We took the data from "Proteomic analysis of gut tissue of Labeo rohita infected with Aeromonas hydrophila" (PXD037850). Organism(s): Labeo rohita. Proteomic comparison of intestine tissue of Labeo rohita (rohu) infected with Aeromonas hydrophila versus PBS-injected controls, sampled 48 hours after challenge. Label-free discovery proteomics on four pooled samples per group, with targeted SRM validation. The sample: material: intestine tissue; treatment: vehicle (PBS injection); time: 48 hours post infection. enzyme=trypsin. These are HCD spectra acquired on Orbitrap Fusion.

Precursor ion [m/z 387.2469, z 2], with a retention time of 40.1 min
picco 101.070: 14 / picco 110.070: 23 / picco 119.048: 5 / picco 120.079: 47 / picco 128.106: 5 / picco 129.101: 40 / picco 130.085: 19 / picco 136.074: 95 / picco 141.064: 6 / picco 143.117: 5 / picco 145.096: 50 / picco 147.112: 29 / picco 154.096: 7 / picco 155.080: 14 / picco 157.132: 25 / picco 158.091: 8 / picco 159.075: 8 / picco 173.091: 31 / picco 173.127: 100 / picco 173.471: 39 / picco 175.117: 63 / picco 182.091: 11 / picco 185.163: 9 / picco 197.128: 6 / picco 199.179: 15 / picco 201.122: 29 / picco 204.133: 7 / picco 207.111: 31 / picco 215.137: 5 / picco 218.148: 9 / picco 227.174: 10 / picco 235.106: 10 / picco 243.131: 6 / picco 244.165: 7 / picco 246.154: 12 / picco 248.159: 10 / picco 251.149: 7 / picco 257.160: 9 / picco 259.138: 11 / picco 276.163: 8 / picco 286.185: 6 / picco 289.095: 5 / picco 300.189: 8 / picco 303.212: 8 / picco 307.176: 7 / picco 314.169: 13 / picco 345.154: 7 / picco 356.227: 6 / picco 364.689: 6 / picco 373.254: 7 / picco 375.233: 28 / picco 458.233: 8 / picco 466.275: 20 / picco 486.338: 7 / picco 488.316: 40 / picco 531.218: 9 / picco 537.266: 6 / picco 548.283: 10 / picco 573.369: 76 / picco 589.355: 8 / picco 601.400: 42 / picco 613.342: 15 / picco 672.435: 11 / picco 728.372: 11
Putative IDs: {"TALLVTR": 0.98}
Chemical formula: C34H64N10O10
Error: -1.9 ppm
Intensity explained: 25%
Backbone bonds with an ion: 6 of 6
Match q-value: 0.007
Precursor neutral mass: 772.479 Da
Residues the ladder does not order: none
Ion assignments: 145.096 a_2, 155.080 b_2-H2O, 158.091 y_1-NH3, 173.091 b_2, 175.117 y_1, 259.138 y_2-NH3, 276.163 y_2, 375.233 y_3, 488.316 y_4, 601.400 y_5, 672.435 y_6